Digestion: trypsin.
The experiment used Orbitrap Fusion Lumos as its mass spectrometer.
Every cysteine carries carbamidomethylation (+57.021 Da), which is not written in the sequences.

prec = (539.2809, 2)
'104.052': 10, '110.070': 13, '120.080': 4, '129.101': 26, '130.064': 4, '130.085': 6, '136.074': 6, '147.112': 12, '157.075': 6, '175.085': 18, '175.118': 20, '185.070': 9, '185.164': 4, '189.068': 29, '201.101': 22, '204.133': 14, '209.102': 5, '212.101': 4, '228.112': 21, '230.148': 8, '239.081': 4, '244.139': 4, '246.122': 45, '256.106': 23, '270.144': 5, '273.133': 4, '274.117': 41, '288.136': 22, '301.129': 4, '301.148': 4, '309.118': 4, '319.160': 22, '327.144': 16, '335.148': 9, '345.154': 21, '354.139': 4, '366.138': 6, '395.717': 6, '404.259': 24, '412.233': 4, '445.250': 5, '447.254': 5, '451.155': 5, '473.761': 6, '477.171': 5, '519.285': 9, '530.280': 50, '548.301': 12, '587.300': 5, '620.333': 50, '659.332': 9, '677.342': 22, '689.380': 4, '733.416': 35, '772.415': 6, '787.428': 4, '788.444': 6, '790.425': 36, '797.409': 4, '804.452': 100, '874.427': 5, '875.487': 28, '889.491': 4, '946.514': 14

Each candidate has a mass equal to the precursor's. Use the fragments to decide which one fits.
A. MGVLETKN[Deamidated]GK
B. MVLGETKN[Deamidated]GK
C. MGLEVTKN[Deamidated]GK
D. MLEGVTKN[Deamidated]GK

Option A, MGVLETKN[Deamidated]GK. Count the b and y ions that match: 15 for A, 9 for B, 11 for C and 8 for D.

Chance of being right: 99%
Identified fragments: 530.280 = prec-H2O^2; 790.425 = y7; 189.068 = b2; 129.101 = y1-H2O; 677.342 = y6; 319.160 = y3; 288.136 = b3; 946.514 = y9; 204.133 = y2; 548.301 = y5; 147.112 = y1; 104.052 = M immonium; 659.332 = y6-H2O; 130.085 = y1-NH3; 772.415 = y7-H2O; 395.717 = y7^2; 473.761 = y9^2; 874.427 = b8; 447.254 = y4; 445.250 = y8^2; 301.148 = y3-H2O; 889.491 = y8